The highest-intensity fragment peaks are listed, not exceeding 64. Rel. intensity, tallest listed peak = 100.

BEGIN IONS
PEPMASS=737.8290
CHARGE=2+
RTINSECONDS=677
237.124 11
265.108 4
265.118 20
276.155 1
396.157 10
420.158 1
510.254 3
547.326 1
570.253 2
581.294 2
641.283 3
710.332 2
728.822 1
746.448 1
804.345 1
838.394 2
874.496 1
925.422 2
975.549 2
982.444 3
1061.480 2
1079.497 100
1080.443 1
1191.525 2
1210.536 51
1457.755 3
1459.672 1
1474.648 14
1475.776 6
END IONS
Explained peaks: y10 (1079.497); y11 (1210.536); b2 (265.118); parent (1474.648); a2 (237.124); b3 (396.157); y9 (982.444); y4 (510.254); internal PGSQEA (570.253); y10-H2O (1061.480); y8 (925.422); y7 (838.394); y5 (581.294); y6 (710.332); parent-H2O²⁺ (728.822); y2 (276.155)
Interpretation: TYMPGSQEAAYEK - confident, 99%
Elemental formula: C64H95N15O23S; Error: -0.8 ppm; Share of listed intensity explained: 89%; Bond coverage: 9 of 12; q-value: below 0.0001; From protein: L-fuculokinase (fucK, B2UN37); Residues: 459-471; Measured neutral mass: 1473.643 Da; Order not shown by the fragments: T1-Y2, A10-Y11, E12-K13

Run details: Sample: Akkermansia muciniphila ATCC BAA-835. Cell pellets lysed in 8 M urea, reduced, FASP alkylation and trypsin digestion, C18 ZipTip desalting; nanoElute C18 (25 cm Aurora) separation on a timsTOF Pro in positive DDA-PASEF mode; spectral counting (NSAF) quantification. The sample: strain: ATCC BAA-835; treatment: monoculture; medium: BHI base medium; material: cell pellet; time: 24 h. Peptides were produced with trypsin as the protease. Instrument of acquisition: timsTOF Pro.